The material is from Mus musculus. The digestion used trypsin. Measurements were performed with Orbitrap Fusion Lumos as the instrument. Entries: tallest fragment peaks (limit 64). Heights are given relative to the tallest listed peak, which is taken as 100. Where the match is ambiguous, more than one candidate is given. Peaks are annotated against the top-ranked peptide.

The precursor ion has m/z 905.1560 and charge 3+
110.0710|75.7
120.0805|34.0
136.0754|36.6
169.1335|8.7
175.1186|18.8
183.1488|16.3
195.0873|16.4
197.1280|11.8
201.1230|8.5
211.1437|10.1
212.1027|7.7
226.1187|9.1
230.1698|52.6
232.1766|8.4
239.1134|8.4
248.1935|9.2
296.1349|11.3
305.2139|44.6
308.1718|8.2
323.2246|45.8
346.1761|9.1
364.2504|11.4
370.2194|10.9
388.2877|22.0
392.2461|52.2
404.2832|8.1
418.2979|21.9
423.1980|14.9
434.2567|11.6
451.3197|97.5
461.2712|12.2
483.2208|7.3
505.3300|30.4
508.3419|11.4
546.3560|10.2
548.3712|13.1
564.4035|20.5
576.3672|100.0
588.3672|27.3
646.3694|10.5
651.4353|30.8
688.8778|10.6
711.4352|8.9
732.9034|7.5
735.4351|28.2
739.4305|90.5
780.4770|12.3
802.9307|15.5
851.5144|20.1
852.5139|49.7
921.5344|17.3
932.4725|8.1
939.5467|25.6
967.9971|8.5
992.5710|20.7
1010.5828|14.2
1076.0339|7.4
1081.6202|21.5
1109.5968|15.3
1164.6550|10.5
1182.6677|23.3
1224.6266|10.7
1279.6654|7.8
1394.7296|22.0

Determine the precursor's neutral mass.
2712.446 Da, where the mass equals 3 times (m/z − 1.00728).

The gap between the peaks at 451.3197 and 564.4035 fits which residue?
The residue mass of leucine or isoleucine (L/I) is 113.0841, which matches the gap of 113.0838.

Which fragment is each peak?
451.3197 = y1, 564.4035 = y2, 651.4353 = y3, 780.4770 = y4, 851.5144 = y5, 1109.5968 = y7, 1224.6266 = y8, 1394.7296 = y10, 392.2461 = b1, 505.3300 = b2, 576.3672 = b3, 739.4305 = b4, 852.5139 = b5, 939.5467 = b6, 1010.5828 = b7, 1081.6202 = b8, 1182.6677 = b9, 688.8778 = b11^2, 802.9307 = b13^2, 921.5344 = b6-H2O, 992.5710 = b7-H2O, 1164.6550 = b9-H2O, 364.2504 = a1, 548.3712 = a3, 711.4352 = a4, 195.0873 = internal-HG, 201.1230 = internal-LS, 239.1134 = internal-TH, 296.1349 = internal-THG, 308.1718 = internal-HGL, 423.1980 = internal-HGLD, 110.0710 = imm. H, 136.0754 = imm. Y, 305.2139 = intact tag

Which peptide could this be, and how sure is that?
(tmtpro)-SLAYLSAATHGLDEEAESLK(tmtpro) 0.99

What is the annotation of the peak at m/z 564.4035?
The annotation at m/z 564.4035 is y2, which stands for the last 2 residues (LK), charge 1+.

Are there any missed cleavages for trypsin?
The peptide contains none.

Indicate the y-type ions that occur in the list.
y1, y2, y3, y4, y5, y7, y8 and y10.